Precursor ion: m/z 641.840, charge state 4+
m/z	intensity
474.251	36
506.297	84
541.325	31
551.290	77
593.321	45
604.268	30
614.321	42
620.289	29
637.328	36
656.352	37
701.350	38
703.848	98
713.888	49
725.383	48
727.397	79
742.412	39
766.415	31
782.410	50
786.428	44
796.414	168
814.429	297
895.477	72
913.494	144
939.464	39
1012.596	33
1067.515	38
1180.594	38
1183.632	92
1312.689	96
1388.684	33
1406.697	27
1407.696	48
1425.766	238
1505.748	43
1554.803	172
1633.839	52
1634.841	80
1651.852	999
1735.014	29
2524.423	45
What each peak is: 742.412 [y7]; 506.297 [y9 2+]; 1183.632 [y11]; 1312.689 [y12]; 1425.766 [y13]; 1554.803 [y14]; 1651.852 [y15]; 551.290 [y15 3+]; 541.325 [b5]; 656.352 [b6]; 727.397 [b7]; 814.429 [b8]; 913.494 [b9]; 725.383 [y7-NH3]; 1633.839 [y15-H2O]; 1634.841 [y15-NH3]; 796.414 [b8-H2O]; 895.477 [b9-H2O]; 786.428 [a8]; 637.328 [parent-H2O 4+]
Likeliest peptide: LKGEIDASVPELEGDLRGPQVDVK
Confidence: 0.90
Close rivals: none found
Modified residues: none; Molecular formula: C111H186N30O39; Theoretical neutral mass: 2563.3493 Da; Share of listed intensity explained: 78%; Backbone bonds with an ion: 11 of 23; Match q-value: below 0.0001; Protein's organism: Homo sapiens; Observed mass: 2563.331 Da; Order taken from the database: L1-I5, G14-D15, L16-R17, G18-K24

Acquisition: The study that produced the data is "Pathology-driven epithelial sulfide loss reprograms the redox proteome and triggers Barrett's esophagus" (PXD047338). Sampled organism(s): Homo sapiens. The sample: material: esophageal biopsy. Protease used: trypsin. The spectra were recorded on timsTOF Pro 2.